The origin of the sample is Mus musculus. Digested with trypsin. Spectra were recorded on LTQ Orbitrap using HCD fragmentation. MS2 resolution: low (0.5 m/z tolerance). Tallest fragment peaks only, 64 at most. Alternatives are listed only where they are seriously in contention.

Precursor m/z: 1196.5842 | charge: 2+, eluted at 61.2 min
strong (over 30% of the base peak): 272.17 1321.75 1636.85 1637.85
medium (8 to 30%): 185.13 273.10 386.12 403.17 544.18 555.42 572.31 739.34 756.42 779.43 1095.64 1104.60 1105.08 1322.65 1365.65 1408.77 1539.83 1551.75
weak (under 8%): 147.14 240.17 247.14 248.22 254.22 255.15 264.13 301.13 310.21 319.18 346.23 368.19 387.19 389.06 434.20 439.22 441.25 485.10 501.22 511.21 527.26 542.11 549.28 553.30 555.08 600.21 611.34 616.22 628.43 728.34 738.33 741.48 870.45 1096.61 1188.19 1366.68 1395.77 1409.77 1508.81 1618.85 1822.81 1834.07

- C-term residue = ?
  R, arginine.

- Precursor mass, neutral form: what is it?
  Take the m/z, subtract 1.00728, multiply what remains by 2, and you get 2391.154 Da.

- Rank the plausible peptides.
  LAPSSNWPMSPEPQEILQDPR
Estimated confidence: 0.99

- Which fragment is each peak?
  272.17 = y2, 628.43 = y5, 741.48 = y6, 870.45 = y7, 1095.64 = y9, 1321.75 = y11, 1408.77 = y12, 1539.83 = y13, 1636.85 = y14, 1822.81 = y15, 1104.60 = y19++, 185.13 = b2, 756.42 = b7, 611.34 = y5-NH3, 1618.85 = y14-H2O, 264.13 = b3-H2O, 553.30 = b6-NH3, 738.33 = b7-H2O, 739.34 = b7-NH3, 728.34 = a7, 1096.61 = y9 13C, 1322.65 = y11 13C, 1409.77 = y12 13C, 1637.85 = y14 13C

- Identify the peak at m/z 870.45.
  That peak, m/z 870.45, is y7: the last 7 residues (EILQDPR), charge 1+.

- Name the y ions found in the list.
  y2, y5, y6, y7, y9, y11, y12, y13, y14, y15 and y19.

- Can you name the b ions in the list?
  b2 and b7.

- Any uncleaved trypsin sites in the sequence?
  No missed sites.